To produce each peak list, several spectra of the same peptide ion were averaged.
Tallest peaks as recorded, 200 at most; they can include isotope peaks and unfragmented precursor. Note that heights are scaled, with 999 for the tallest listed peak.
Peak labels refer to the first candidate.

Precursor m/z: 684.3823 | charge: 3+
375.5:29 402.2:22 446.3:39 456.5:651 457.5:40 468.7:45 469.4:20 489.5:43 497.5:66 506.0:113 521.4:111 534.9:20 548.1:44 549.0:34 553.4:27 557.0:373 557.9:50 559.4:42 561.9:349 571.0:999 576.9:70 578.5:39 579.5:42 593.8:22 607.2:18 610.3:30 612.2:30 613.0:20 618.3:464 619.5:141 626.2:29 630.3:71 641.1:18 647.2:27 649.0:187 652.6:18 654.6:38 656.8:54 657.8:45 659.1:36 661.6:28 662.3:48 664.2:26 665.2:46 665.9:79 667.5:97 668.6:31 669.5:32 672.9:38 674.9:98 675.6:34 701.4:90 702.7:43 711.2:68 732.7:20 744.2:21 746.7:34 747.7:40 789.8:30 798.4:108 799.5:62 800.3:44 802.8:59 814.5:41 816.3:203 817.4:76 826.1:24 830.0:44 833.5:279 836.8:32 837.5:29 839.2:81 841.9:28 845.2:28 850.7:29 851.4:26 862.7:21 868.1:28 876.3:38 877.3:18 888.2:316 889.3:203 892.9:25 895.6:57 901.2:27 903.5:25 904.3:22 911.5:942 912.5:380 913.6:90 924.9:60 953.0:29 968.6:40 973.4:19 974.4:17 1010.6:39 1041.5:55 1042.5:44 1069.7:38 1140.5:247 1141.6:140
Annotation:
446.3 → y4
630.3 → y6 +AL
701.4 → y7 +A
814.5 → y8 +L
911.5 → y9 +P
456.5 → y9++
1010.6 → y10 +V
506.0 → y10++
618.3 → y12++ +PQ
402.2 → b3 +YHT
816.3 → b7
1041.5 → b9 +PQ
521.4 → b9++
1140.5 → b10 +V
571.0 → b10++
839.2 → b16++
888.2 → b17++ +V
798.4 → b7-H2O
561.9 → b10-H2O++
799.5 → b7-H2O M+1
817.4 → b7 M+1
912.5 → y9 M+1
1042.5 → b9 M+1
1141.6 → b10 M+1
Plausible peptides: {"YHTPIGFPQVPLAALAVEK": "secure, 99%"}
PTMs: none; Molecular formula: C98H151N23O25; Calculated monoisotopic mass: 2050.1251 Da; Explained intensity: 59%; Backbone bonds with an ion: 10 of 18

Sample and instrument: Species of origin: Rattus norvegicus. How were the ions fragmented? By CID. Fragment masses are of low resolution, good to about 0.5 m/z.